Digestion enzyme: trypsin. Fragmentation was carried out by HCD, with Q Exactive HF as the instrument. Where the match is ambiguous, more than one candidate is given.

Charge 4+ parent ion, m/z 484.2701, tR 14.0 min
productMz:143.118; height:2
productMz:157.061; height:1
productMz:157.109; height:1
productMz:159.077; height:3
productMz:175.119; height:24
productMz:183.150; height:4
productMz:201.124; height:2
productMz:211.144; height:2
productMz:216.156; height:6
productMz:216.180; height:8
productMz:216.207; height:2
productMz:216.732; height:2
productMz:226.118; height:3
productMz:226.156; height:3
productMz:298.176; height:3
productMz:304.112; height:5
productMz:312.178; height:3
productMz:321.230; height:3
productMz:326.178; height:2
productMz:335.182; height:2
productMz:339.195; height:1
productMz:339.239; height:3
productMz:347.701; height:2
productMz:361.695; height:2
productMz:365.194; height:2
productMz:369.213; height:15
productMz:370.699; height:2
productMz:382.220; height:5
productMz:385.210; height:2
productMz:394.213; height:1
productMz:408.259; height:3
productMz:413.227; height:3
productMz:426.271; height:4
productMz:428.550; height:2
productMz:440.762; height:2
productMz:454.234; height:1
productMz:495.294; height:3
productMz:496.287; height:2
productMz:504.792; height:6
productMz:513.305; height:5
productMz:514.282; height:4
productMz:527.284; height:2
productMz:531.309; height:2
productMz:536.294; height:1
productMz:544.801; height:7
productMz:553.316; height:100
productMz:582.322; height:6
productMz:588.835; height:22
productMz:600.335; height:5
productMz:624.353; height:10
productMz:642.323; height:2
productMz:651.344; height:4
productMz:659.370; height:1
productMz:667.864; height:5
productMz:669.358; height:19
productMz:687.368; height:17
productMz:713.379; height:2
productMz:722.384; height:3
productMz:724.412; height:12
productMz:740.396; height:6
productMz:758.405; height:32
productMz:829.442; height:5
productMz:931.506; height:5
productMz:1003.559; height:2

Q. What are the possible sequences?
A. KPLSSSSAAPQRPITTHR
Confidence in the match: very high

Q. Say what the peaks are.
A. 175.12: y1, 312.18: y2, 413.23: y3, 724.41: y6, 440.76: y7(2+), 504.79: y8(2+), 553.32: y9(2+), 369.21: y9(3+), 588.84: y10(2+), 624.35: y11(2+), 667.86: y12(2+), 226.16: b2, 339.24: b3, 426.27: b4, 513.31: b5, 600.34: b6, 687.37: b7, 758.41: b8, 829.44: b9, 157.11: y1-H2O, 544.80: y9-NH3(2+), 321.23: b3-H2O, 408.26: b4-H2O, 495.29: b5-H2O, 582.32: b6-H2O, 669.36: b7-H2O, 335.18: b7-H2O(2+), 740.40: b8-H2O, 370.70: b8-H2O(2+), 659.37: a7, 159.08: int(SA), 183.15: int(PL-CO), 201.12: int(LS), 211.14: int(PL), 226.12: int(PQ), 298.18: int(PLS), 382.22: int(PQR), 385.21: int(PLSS)

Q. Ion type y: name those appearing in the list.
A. y1, y2, y3, y6, y7, y8, y9, y10, y11 and y12.

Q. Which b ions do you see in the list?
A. b2, b3, b4, b5, b6, b7, b8 and b9.

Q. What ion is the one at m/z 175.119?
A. m/z 175.119 is due to y1, that is, the last residue (R), charge 1+.

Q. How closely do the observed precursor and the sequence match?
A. The calculated value is m/z 484.2696, and the resulting error is +1.0 ppm.